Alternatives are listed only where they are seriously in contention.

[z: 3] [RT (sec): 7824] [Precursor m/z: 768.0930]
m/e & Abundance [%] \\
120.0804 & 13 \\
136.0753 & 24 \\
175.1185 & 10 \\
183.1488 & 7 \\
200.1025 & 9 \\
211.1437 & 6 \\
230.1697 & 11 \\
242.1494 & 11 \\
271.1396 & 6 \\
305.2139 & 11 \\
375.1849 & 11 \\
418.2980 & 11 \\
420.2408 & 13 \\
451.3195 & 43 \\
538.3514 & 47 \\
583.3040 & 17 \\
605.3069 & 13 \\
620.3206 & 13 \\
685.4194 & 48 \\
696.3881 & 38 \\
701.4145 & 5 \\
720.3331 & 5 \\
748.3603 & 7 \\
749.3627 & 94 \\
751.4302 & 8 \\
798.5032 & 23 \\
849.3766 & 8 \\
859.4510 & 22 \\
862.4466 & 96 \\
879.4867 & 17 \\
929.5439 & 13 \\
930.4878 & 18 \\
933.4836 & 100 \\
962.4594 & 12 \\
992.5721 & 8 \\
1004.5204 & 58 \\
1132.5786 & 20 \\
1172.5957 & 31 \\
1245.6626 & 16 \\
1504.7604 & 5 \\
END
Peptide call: (+304.21)-DAEELAAQLQMLFSK(+304.21)
Reliability: 0.99
Mods: a TMTpro tag on the N-terminus and a TMTpro tag on K15; Chemical formula: C90[13C]14H170N20[15N]4O31S; Theoretical neutral mass: 2301.2536 Da; Intensity explained: 69%; Cleavages seen: 13 of 14; Protein match: Chitobiosyldiphosphodolichol beta-mannosyltransferase (Alg1, Q921Q3); Measured neutral mass: 2301.257 Da; Stretches of unproven order: A2-E3
Matched peaks: 120.0804 imm. F, 200.1025 internal-AQ, 242.1494 internal-QL, 271.1396 internal-AAQ, 305.2139 intact tag, 420.2408 b1, 451.3195 y1, 538.3514 y2, 620.3206 b3, 685.4194 y3, 749.3627 b4, 798.5032 y4, 862.4466 b5, 929.5439 y5, 933.4836 b6, 1004.5204 b7, 1132.5786 b8, 1245.6626 b9, 1504.7604 b11
Probable second peptide in the scan: (+304.21)-DYIYAVTPLLEDALMDR (3+), giving 175.1185 y1, 583.3040 b2, 605.3069 y5, 696.3881 b3, 720.3331 y6, 849.3766 y7, 859.4510 b4, 930.4878 b5, 962.4594 y8, 1172.5957 y10

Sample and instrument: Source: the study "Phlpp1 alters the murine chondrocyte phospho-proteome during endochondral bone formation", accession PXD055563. Organism of origin: Mus musculus. The sample: material: chondrocytes; extract: total protein (unenriched); fraction: 04. Digest: trypsin. Which instrument? Orbitrap Fusion Lumos.